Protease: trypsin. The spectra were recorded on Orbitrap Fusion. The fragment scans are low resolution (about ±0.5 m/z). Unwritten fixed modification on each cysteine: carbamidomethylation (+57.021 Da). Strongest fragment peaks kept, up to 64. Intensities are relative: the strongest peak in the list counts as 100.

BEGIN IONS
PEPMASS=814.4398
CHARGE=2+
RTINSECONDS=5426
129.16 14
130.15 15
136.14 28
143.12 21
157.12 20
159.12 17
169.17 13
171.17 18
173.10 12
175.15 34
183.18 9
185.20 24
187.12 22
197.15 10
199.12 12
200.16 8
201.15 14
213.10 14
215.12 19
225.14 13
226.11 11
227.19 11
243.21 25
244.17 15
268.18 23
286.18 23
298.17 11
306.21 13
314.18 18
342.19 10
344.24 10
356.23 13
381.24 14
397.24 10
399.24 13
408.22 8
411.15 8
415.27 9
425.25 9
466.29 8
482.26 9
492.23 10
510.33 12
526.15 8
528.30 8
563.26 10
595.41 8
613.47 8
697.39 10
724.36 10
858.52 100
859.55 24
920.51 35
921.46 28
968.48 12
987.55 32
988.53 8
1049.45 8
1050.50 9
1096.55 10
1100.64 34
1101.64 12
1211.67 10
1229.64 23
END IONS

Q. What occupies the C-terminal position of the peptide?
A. The residue is arginine (R).

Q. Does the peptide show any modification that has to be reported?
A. The answer is no.

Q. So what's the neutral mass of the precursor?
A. Taking the proton mass 1.00728 off the m/z and then multiplying by 2 gives 1626.865 Da.

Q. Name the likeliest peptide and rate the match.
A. ALTLELEPVVAGEMR
Estimated probability: 99%

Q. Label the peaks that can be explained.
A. y8 858.52, y1 175.15, y10 1100.64, y9 987.55, b2 185.20, y8 isotope 859.55, y11 1229.64, b3 286.18, b3-H2O 268.18, y1-H2O or a2 157.12, b4-H2O or y7^2+ 381.24, b4 399.24, y2 306.21, b5-H2O 510.33, y10 isotope 1101.64, y11-H2O 1211.67, y4 492.23, y5 563.26, b5 528.30, y9 isotope 988.53, a6 613.47

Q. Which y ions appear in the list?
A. y1, y2, y4, y5, y8, y9, y10 and y11.